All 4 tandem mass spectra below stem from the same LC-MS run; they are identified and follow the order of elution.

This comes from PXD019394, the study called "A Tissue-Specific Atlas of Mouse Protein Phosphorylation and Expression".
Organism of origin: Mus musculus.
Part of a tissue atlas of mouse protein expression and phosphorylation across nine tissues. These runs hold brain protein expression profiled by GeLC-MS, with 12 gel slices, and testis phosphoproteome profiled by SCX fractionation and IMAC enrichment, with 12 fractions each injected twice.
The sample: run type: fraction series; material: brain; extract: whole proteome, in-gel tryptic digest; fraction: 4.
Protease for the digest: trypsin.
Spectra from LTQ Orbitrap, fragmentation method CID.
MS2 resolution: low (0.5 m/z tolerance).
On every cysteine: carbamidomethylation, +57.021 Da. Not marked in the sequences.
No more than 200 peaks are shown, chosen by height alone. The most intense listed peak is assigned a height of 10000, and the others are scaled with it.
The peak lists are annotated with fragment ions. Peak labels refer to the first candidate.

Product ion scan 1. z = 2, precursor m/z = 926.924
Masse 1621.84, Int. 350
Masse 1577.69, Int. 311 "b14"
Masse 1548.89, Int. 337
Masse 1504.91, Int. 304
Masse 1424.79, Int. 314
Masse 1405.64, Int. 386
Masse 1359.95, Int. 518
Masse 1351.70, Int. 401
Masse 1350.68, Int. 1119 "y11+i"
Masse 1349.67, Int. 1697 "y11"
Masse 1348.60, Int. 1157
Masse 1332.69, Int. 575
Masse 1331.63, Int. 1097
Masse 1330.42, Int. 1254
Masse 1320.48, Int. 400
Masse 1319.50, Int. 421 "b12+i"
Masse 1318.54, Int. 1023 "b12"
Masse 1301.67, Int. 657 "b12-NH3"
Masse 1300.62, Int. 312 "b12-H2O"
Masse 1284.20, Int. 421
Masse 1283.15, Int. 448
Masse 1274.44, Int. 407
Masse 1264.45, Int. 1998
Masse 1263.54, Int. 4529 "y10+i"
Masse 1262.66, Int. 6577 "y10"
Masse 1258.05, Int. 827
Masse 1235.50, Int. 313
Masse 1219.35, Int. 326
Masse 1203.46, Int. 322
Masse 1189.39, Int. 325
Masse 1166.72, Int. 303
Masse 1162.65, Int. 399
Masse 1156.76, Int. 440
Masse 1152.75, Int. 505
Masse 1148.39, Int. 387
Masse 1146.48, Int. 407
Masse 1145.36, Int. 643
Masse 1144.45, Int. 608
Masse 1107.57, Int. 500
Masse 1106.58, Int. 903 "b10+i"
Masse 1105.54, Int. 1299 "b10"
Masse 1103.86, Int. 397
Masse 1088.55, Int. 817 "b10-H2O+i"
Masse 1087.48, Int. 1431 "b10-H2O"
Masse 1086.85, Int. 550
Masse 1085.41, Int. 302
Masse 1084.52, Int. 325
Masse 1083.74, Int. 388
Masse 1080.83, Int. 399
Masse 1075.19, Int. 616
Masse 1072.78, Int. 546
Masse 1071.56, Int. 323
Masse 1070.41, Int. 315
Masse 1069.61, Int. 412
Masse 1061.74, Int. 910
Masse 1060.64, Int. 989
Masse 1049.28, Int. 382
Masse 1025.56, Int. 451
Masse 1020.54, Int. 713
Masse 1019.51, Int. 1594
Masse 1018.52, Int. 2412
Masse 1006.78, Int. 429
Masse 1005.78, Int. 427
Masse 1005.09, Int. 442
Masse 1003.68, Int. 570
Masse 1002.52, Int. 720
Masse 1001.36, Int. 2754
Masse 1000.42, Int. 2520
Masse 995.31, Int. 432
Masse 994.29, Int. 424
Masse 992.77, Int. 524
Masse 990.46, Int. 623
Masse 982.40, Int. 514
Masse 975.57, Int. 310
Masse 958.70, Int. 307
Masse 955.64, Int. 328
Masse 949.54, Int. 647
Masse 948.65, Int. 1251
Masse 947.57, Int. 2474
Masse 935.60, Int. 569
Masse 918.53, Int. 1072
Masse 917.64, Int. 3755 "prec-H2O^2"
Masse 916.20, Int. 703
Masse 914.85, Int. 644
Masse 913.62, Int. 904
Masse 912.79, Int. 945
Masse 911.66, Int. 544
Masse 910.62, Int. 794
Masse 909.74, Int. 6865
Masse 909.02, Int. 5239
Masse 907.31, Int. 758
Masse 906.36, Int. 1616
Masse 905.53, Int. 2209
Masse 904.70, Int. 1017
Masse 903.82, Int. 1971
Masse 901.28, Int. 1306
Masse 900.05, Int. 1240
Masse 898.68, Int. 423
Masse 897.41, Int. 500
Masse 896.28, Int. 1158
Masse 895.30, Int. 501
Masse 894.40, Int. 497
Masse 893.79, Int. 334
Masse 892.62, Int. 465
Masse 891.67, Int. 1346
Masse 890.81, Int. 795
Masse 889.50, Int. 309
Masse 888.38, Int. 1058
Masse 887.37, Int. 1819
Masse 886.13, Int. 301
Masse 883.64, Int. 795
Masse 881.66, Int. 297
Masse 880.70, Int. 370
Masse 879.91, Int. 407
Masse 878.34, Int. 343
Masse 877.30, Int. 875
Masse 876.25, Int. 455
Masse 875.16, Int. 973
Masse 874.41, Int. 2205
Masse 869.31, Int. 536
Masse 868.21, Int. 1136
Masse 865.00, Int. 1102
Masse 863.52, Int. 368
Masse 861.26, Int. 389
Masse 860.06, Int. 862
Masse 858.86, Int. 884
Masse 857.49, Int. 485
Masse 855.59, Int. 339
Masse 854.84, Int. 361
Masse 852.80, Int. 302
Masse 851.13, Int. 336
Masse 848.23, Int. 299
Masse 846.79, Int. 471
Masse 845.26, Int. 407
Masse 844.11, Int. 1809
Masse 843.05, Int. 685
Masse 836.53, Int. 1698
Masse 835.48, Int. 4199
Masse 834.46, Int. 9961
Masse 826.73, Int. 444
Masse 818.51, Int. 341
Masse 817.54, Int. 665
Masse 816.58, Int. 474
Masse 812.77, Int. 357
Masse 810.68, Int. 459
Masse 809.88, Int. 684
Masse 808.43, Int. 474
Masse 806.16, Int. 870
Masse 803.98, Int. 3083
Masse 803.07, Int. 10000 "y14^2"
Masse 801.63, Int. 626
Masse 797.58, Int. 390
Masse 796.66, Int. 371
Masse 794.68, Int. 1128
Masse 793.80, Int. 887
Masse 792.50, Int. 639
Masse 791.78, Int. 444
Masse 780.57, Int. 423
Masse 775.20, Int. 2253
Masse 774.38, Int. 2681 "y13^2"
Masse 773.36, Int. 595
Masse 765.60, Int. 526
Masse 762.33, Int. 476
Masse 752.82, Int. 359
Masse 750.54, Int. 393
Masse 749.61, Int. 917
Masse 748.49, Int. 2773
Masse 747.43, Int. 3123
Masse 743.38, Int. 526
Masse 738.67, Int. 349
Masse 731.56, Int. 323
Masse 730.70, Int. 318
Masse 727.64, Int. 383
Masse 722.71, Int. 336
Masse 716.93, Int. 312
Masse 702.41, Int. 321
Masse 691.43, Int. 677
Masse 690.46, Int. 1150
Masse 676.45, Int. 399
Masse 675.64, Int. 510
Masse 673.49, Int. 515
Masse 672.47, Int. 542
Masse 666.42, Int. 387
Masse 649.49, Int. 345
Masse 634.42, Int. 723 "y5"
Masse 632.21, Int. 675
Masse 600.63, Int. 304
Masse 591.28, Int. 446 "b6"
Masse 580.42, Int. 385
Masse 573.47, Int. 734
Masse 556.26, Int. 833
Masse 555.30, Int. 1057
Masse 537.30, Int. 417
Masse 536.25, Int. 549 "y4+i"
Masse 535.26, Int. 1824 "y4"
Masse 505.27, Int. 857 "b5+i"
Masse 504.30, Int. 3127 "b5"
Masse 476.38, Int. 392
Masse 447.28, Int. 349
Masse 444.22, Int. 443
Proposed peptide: TFGPTSPCAWNVCVTR
Estimated probability: 0.90
Alternatives: nothing close
Molecular formula: C80H121N23O24S2
Precursor neutral mass: 1851.833 Da

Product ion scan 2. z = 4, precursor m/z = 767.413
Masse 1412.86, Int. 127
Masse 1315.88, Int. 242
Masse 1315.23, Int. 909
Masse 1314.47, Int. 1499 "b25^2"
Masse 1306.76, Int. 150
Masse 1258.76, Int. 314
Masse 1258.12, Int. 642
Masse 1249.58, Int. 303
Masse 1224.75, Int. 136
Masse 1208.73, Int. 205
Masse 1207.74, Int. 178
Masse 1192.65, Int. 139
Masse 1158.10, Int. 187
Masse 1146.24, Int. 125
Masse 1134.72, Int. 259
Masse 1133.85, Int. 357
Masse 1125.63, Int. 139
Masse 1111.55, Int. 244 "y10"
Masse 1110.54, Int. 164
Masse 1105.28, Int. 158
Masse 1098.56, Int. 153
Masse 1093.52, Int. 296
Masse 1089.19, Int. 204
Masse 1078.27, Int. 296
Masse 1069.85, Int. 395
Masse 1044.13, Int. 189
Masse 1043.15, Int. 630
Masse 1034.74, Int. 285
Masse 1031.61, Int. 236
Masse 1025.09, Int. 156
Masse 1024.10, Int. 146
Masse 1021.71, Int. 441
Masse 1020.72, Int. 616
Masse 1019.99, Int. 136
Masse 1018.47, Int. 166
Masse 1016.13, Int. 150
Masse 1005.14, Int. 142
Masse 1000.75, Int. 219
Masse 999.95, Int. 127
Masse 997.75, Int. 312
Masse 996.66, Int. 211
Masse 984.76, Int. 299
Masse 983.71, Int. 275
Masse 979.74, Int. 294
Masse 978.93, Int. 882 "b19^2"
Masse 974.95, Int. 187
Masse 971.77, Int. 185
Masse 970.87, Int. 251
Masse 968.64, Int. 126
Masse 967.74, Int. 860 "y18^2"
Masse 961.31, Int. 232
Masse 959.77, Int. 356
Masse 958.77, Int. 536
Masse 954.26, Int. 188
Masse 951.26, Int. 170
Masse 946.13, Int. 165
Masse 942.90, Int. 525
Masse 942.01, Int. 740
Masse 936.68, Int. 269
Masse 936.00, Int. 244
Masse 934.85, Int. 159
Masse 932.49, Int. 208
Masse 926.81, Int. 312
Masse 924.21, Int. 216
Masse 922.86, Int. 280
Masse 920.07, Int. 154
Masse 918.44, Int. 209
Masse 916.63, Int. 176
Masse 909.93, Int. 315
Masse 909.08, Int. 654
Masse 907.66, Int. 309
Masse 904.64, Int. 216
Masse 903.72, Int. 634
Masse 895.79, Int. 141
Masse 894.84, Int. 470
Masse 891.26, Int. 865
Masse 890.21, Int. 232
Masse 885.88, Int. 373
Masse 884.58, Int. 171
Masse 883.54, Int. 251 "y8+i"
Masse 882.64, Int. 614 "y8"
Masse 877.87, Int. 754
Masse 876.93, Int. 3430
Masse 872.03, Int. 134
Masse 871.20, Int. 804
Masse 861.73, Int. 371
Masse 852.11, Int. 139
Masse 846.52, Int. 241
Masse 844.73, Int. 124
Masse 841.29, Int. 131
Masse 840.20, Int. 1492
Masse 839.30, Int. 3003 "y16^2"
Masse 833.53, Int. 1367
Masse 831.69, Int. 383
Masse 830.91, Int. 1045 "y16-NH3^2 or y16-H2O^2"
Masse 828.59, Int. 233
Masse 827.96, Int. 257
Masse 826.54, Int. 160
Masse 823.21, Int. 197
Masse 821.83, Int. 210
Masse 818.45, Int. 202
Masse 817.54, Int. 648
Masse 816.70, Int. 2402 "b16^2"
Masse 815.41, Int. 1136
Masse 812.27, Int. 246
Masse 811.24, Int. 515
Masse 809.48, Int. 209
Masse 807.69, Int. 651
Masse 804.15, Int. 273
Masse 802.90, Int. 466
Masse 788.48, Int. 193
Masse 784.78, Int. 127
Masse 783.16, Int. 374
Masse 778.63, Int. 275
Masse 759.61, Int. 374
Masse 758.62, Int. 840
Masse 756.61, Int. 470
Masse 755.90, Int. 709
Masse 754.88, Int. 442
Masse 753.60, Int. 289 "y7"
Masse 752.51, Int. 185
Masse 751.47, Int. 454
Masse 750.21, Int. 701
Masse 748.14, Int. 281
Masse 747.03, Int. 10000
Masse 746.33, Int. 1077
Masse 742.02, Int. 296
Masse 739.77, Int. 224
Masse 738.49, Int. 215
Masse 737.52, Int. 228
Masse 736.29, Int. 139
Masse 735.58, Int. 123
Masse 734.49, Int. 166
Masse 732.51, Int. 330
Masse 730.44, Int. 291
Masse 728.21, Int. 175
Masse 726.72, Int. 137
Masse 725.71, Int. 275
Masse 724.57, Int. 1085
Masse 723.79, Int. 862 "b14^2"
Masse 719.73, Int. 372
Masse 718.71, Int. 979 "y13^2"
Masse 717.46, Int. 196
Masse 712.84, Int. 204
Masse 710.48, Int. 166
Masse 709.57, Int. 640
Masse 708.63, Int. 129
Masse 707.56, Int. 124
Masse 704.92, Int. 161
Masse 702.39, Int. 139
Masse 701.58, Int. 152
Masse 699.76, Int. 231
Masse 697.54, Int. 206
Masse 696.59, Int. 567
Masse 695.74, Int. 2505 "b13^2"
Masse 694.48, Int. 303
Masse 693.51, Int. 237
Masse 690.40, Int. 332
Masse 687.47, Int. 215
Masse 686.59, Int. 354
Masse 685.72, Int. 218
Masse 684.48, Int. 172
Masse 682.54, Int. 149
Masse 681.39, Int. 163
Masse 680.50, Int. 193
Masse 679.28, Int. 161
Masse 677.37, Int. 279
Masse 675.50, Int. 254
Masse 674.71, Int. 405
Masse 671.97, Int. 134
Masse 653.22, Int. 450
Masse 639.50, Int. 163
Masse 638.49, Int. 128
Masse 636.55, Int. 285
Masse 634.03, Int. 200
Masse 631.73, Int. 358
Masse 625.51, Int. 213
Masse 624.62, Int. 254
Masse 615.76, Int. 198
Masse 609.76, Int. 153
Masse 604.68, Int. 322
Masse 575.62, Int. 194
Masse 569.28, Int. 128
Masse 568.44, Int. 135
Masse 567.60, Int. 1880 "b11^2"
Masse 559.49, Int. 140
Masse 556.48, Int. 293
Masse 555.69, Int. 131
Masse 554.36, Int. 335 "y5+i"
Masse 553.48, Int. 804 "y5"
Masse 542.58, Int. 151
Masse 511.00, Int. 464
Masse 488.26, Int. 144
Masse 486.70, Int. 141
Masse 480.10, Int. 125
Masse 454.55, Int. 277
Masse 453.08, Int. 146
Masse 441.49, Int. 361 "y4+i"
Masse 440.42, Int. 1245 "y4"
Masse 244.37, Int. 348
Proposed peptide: HGLANLTAELLQQGANPNLQTEEALPVPK
Estimated probability: 0.99
Alternatives: nothing close
Molecular formula: C134H220N38O44
Precursor neutral mass: 3065.623 Da

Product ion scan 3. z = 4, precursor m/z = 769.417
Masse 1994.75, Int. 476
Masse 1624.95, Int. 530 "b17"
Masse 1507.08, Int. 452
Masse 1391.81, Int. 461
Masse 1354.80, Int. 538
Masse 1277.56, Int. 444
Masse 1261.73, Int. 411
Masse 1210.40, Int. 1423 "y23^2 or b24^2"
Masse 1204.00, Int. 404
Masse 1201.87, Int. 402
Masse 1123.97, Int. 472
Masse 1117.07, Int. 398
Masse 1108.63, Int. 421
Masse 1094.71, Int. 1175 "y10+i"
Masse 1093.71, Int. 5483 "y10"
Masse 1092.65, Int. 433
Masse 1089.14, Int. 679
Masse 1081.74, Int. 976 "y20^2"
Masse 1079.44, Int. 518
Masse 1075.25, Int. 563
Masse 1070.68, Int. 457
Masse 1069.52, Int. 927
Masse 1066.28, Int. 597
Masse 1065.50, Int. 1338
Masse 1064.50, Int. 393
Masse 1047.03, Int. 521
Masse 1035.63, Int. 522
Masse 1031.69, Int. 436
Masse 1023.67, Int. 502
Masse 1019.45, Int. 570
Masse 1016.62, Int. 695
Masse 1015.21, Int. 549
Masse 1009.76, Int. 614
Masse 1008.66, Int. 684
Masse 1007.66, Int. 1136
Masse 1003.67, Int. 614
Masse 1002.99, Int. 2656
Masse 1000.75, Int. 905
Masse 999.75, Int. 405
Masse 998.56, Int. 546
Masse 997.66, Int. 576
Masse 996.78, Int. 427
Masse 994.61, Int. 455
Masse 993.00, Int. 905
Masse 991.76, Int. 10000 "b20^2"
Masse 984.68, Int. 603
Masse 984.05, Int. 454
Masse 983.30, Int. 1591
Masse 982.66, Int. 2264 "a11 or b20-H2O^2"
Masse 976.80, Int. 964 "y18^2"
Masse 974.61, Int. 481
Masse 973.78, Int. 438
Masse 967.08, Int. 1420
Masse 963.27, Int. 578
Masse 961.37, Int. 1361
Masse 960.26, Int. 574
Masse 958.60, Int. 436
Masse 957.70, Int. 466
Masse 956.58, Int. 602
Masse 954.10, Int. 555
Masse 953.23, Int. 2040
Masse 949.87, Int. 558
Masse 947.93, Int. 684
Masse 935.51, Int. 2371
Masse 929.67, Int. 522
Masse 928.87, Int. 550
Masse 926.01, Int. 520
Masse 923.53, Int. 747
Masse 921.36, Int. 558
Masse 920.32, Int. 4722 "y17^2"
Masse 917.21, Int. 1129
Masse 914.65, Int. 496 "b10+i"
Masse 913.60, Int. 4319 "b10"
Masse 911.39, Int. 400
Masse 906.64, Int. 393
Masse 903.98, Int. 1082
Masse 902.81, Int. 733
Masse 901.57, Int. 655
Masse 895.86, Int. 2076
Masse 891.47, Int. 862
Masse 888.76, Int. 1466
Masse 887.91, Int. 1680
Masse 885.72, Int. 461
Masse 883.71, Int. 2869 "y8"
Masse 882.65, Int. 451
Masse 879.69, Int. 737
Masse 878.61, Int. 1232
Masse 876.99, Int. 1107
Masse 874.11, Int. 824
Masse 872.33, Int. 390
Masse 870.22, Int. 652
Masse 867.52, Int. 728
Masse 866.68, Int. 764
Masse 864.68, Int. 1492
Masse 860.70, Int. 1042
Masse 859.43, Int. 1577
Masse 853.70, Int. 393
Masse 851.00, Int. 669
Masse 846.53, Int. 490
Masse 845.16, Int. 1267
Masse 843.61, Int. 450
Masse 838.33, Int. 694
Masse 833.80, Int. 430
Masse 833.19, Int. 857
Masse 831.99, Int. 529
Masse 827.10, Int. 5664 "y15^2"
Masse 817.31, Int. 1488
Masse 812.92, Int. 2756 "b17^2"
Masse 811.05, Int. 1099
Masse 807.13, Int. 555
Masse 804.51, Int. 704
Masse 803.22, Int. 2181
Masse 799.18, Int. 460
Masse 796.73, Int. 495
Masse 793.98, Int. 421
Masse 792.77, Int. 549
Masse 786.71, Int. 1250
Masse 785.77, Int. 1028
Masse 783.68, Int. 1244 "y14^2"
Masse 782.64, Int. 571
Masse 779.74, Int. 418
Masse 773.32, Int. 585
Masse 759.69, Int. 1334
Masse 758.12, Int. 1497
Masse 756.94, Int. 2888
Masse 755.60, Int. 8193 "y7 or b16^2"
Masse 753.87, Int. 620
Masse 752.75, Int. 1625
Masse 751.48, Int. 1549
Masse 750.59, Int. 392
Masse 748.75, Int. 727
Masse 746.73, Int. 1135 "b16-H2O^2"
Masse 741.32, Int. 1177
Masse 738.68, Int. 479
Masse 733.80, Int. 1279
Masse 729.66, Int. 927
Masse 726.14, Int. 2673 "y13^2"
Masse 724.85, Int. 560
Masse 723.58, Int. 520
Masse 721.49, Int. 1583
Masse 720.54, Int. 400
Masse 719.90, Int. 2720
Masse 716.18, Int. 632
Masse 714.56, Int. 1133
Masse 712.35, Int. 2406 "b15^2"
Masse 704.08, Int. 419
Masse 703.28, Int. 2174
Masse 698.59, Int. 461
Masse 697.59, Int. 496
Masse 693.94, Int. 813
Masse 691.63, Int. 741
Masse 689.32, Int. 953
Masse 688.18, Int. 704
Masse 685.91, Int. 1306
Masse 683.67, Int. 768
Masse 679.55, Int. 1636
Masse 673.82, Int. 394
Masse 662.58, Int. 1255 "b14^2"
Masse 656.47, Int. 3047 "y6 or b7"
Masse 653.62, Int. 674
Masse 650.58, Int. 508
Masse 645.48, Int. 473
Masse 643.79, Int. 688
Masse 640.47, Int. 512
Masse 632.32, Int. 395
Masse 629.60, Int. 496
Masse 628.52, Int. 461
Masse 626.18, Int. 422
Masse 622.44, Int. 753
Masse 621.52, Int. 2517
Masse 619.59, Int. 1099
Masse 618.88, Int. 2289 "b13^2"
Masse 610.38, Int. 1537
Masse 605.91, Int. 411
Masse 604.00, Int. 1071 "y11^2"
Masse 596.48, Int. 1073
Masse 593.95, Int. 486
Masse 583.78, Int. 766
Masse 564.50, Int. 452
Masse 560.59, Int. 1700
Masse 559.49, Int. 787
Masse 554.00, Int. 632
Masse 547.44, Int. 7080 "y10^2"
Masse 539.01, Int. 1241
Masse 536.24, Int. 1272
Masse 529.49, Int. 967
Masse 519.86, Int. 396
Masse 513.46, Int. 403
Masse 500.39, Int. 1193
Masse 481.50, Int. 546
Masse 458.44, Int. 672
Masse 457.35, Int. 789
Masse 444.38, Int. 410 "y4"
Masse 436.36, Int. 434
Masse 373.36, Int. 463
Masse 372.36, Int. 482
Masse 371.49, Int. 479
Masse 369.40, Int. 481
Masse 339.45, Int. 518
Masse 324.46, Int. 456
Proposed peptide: KGGQAVDSGIPLLSVSDPFIPLQVPDAPEK
Estimated probability: 0.90
Alternatives: nothing close
Molecular formula: C139H224N34O44
Precursor neutral mass: 3073.639 Da

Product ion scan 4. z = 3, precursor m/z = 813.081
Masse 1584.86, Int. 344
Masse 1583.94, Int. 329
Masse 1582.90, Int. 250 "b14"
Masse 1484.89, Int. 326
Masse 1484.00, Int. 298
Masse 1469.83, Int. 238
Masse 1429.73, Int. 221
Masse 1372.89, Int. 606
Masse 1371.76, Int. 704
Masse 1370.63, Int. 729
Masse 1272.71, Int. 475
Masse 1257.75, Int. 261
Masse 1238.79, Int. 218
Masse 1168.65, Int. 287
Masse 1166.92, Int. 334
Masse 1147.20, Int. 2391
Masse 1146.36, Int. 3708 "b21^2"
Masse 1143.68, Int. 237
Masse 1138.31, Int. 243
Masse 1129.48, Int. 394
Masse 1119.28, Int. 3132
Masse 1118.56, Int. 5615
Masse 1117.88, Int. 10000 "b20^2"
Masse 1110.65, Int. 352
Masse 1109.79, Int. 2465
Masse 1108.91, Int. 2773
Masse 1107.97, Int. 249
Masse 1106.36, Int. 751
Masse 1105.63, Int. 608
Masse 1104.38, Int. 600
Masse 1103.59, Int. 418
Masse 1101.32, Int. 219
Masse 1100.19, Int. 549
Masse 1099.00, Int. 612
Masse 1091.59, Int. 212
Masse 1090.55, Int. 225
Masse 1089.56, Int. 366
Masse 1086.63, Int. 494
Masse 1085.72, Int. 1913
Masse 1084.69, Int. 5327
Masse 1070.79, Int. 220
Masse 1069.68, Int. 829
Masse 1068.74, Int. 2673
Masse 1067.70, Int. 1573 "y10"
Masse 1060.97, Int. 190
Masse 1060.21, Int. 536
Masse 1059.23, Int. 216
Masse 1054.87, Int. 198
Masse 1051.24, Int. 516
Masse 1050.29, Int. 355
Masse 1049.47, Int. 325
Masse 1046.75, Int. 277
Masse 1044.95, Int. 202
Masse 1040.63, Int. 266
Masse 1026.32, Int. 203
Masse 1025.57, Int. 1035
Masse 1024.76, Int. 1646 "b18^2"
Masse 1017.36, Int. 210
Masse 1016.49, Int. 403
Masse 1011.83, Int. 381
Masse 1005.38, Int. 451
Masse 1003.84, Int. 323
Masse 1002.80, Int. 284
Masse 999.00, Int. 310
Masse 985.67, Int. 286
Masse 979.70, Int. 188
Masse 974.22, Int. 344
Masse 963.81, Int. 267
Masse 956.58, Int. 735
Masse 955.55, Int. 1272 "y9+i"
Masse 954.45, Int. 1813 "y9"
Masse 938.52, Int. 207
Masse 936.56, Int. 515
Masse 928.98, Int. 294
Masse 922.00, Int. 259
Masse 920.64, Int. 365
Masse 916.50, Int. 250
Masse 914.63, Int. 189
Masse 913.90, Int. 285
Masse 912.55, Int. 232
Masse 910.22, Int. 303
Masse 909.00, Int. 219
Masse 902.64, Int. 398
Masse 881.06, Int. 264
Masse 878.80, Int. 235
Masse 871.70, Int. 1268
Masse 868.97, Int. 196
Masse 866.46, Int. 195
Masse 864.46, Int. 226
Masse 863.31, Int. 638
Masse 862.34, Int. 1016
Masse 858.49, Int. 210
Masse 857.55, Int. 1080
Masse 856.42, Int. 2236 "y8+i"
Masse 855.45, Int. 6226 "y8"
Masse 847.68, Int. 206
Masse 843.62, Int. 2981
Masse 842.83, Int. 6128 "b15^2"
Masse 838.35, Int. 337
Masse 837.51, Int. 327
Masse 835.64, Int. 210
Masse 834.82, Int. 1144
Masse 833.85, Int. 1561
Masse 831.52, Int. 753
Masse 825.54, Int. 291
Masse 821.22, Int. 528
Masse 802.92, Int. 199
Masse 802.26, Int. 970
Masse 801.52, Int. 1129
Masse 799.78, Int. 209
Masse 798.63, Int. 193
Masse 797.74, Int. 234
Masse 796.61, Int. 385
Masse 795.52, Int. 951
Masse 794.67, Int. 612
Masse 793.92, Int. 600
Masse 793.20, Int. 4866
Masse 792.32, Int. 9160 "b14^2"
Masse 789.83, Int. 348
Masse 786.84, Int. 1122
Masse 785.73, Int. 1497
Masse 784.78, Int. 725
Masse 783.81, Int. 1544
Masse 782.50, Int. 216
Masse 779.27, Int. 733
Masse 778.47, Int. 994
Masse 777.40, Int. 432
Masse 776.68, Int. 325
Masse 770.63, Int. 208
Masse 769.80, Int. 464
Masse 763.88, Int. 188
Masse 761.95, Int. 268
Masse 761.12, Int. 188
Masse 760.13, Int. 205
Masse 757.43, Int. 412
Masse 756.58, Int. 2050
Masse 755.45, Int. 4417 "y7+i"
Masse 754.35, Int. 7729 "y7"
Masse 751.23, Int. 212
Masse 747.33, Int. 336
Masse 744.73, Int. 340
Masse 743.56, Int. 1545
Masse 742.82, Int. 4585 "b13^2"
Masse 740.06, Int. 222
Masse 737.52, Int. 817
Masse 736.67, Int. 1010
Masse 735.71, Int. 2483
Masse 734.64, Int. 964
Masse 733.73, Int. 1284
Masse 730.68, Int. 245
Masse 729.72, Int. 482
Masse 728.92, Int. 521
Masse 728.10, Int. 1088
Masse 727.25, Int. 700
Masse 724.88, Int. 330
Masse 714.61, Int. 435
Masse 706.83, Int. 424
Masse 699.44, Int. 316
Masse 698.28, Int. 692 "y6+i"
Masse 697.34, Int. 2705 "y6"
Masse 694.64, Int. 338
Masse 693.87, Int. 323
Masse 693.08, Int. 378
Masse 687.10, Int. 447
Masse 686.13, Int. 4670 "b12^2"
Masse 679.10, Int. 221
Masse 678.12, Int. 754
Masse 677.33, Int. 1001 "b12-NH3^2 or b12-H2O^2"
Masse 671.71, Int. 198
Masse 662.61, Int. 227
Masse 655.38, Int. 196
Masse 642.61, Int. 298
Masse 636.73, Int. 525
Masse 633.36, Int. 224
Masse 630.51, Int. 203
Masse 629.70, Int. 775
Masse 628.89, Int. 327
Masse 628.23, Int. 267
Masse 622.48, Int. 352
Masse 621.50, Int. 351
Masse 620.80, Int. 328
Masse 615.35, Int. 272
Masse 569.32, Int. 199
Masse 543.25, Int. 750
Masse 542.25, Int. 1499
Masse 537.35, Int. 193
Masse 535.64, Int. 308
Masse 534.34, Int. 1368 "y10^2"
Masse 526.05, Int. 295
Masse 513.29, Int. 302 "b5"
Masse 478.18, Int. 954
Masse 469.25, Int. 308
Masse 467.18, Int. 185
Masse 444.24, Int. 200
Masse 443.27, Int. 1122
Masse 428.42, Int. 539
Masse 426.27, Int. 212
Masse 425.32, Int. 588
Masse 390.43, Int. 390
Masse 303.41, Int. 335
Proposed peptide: LNLGDTMLHYLVLVTGCM(+15.99)SVGK
Estimated probability: 0.90
Alternatives: nothing close
Molecular formula: C106H177N27O32S3
Precursor neutral mass: 2436.221 Da